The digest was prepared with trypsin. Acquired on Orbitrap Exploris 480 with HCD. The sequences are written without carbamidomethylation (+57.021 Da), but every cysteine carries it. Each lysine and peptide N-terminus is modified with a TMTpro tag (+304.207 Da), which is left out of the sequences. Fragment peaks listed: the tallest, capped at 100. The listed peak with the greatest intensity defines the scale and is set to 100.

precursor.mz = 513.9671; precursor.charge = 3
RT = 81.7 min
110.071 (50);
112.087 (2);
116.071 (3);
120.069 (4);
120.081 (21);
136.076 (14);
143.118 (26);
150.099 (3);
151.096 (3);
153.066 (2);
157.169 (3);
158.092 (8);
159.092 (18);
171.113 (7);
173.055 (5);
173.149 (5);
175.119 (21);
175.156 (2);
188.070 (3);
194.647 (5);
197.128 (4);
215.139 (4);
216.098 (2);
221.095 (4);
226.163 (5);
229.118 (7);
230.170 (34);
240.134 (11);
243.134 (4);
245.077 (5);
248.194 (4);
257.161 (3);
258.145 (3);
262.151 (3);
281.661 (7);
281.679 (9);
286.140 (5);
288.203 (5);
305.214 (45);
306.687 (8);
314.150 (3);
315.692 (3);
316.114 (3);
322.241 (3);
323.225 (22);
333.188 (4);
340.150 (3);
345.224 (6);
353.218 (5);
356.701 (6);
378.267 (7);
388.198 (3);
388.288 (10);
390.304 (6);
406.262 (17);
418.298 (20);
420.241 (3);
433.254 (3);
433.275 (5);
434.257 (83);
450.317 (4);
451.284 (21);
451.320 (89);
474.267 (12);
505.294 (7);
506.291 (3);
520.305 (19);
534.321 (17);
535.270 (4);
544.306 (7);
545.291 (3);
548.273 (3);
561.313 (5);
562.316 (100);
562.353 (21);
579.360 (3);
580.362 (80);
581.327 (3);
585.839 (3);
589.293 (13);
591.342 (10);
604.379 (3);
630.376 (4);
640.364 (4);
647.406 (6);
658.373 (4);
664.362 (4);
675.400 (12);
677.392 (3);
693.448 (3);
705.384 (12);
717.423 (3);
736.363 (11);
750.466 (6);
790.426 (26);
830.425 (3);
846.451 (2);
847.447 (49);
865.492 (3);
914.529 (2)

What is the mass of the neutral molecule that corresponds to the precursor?
1538.879 Da, i.e. (m/z − 1.00728) × 3.

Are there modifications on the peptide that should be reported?
No reportable modification.

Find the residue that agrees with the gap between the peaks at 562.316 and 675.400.
For a gap of 113.084, the match is leucine or isoleucine (L/I), with residue mass 113.084.

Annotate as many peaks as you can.
  451.320 y1 +K
  226.163 y1(2+)
  580.362 y2 +E
  693.448 y3 +L
  750.466 y4 +G
  865.492 y5 +D
  433.254 y5(2+)
  434.257 b1 +E
  562.316 b2 +Q
  675.400 b3 +L
  790.426 b4 +D
  847.447 b5 +G
  562.353 y2-H2O
  281.679 y2-H2O(2+)
  544.306 b2-H2O
  545.291 b2-NH3
  658.373 b3-NH3
  830.425 b5-NH3
  406.262 a1
  534.321 a2
  647.406 a3
  143.118 internal-GL-CO
  171.113 internal-GL
  173.055 internal-DG
  215.139 internal-LE-CO
  229.118 internal-LD
  243.134 internal-LE
  286.140 internal-LDG
  305.214 whole tag

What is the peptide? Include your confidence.
EQLDGLEK, 0.99

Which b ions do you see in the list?
b1, b2, b3, b4 and b5.

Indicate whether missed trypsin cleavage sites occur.
No, none.

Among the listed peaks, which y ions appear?
y1, y2, y3, y4 and y5.